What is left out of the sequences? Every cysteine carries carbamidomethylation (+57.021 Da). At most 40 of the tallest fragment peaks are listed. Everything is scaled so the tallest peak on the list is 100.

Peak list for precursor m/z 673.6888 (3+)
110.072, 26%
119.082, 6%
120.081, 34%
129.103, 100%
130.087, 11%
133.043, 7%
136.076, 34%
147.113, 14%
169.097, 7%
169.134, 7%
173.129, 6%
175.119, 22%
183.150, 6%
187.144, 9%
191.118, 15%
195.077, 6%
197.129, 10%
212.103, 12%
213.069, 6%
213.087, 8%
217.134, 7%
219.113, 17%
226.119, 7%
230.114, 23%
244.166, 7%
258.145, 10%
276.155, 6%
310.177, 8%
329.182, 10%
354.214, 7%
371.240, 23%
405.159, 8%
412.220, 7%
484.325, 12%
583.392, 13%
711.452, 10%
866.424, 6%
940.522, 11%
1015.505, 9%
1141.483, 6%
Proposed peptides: {"TQVTVQYMQDNGAVIPVR": "probable"}
Intensity explained: 35%
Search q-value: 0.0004
Measured neutral mass: 2018.045 Da
Residues the ladder does not order: T1-Q2, T4-Q9, D10-N11, G12-A13, P16-V17
Ion assignments:
imm. Y 136.076
y1 175.119
b2-H2O 212.103
b2-NH3 213.087
b2 230.114
b3 329.182
y3-NH3 354.214
y3 371.240
b4-H2O 412.220
y4 484.325
y5 583.392
y7 711.452
y9 940.522

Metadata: Species sampled: Mus musculus. The sample: strain: C57BL/6J; material: isolated lung alveolar type 2 cells; genotype: Sftpc I73T knock-in (I73T/CreERT). Proteolysis: trypsin. Acquired on Q Exactive HF with HCD.